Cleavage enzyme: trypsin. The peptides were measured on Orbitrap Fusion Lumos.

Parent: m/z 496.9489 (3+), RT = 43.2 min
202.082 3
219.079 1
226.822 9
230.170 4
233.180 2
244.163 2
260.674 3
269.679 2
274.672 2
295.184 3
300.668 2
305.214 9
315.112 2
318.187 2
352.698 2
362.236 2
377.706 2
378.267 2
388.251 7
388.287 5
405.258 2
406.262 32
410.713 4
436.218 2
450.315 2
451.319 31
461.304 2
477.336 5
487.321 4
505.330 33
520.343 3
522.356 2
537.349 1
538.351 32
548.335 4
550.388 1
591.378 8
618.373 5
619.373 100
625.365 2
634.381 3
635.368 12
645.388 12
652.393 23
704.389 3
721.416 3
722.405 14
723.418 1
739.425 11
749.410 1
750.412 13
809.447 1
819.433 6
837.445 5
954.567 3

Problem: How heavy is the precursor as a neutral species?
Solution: 1487.825 Da, obtained as 3 × (m/z − 1.00728).

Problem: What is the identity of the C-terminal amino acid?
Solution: Residue: lysine (K).

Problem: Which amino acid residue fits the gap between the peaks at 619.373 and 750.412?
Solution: The residue matching the gap of 131.039 is methionine (M), residue mass 131.040.

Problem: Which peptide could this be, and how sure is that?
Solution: (tmtpro)-TVNMSNSK(tmtpro) 99%

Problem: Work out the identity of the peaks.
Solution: 619.373 b(3)+; 505.330 b(2)+; 538.351 y(2)+; 406.262 b(1)+; 451.319 y(1)+; 652.393 y(3)+; 722.405 y(4)-NH3+; 750.412 b(4)+; 635.368 y(3)-NH3+; 739.425 y(4)+; 305.214 cleaved tag; 591.378 a(3)+; 819.433 b(5)-H2O+; 477.336 a(2)+; 837.445 b(5)+; 487.321 b(2)-H2O+; 260.674 y(2)-H2O++; 202.082 int(SN); 520.343 y(2)-H2O+; 721.416 y(4)-H2O+; 634.381 y(3)-H2O+; 318.187 y(3)-NH3++; 269.679 y(2)++; 378.267 a(1)+; 219.079 int(MS); 809.447 a(5)+

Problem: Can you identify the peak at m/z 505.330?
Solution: It is b(2)+ at m/z 505.330: the first 2 residues (TV), charge 1+.

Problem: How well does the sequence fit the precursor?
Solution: Since the calculated m/z is 496.9494, the error works out to -1.0 ppm.